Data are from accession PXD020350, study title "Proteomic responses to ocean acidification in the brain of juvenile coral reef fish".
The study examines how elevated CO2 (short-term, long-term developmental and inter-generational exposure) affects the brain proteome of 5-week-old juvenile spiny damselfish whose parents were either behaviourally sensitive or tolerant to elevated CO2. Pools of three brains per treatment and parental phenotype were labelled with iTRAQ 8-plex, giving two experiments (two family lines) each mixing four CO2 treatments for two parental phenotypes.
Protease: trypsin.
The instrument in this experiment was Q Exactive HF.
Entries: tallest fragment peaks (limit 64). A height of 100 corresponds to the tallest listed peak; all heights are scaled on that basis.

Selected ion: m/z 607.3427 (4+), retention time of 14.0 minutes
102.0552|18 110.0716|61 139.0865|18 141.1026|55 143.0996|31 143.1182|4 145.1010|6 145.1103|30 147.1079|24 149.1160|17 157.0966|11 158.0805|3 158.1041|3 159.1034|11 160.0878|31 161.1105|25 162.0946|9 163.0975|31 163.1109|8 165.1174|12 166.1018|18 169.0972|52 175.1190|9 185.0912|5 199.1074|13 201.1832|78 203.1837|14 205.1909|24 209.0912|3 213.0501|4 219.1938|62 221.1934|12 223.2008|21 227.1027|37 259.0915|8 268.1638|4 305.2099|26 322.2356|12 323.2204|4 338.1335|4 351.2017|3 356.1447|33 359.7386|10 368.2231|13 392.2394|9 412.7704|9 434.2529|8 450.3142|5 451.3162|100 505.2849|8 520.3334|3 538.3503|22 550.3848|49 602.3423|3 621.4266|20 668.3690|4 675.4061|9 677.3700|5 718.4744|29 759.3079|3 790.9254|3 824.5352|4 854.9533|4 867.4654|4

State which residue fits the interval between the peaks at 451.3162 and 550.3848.
The difference is 99.0686, which corresponds to valine (V), residue mass 99.0684.

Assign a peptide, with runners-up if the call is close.
1. [iTRAQ8plex]-SK[iTRAQ8plex]PEESSPEEPAVK[iTRAQ8plex]: 0.99

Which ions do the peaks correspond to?
  102.0552 immonium E
  268.1638 internal PAV
  305.2099 cleaved tag
  338.1335 internal PEE-H2O
  356.1447 internal PEE
  359.7386 y4(2+)
  392.2394 b1
  412.7704 b2(2+)
  451.3162 y1
  550.3848 y2
  621.4266 y3
  668.3690 b7-H2O(2+)
  677.3700 b7(2+)
  718.4744 y4
  824.5352 b2
  854.9533 b10(2+)

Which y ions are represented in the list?
y1, y2, y3 and y4.